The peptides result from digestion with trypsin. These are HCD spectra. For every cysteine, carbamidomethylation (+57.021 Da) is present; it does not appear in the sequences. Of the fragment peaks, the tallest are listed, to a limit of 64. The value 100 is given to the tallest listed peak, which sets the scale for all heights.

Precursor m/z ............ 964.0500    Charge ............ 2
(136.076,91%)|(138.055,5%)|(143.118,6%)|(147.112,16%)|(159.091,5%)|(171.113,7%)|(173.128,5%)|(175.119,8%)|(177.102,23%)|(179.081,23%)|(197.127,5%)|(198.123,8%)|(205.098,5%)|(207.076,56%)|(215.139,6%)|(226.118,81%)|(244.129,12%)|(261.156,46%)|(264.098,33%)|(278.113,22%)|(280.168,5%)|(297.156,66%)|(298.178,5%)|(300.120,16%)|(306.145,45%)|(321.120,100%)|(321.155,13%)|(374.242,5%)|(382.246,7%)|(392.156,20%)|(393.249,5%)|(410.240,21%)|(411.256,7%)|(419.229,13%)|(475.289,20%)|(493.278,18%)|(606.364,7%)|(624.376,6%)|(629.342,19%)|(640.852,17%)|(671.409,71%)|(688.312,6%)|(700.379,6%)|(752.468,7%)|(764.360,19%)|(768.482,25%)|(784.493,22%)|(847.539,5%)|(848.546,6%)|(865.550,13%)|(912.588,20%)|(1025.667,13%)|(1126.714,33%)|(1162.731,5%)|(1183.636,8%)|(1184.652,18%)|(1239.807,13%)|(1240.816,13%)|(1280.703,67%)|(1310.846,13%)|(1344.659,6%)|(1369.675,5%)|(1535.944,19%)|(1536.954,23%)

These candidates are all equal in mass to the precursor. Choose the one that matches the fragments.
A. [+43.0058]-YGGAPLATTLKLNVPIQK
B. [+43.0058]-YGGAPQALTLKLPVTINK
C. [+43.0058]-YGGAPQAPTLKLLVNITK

B
The counts of b and y ions that match are 7 for A, 18 for B and 11 for C.

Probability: 0.99
Fragment ions:
immonium Y 136.08
y1 147.11
a1 179.08
int PV 197.13
int PQ-CO 198.12
b1 207.08
int LT 215.14
int PQ 226.12
y2-NH3 244.13
y2 261.16
b2 264.10
int PVT-H2O 280.17
int APQ 297.16
int PVT 298.18
b3 321.12
y3 374.24
b4 392.16
int PQAL 410.24
y4 475.29
int PQALTL 624.38
y6 671.41
b7 688.31
y14++ 768.48
y7 784.49
y8 912.59
y9 1025.67
y10 1126.71
y11 1239.81
y11 13C 1240.82
y12 1310.85
y14 1535.94
y14 13C 1536.95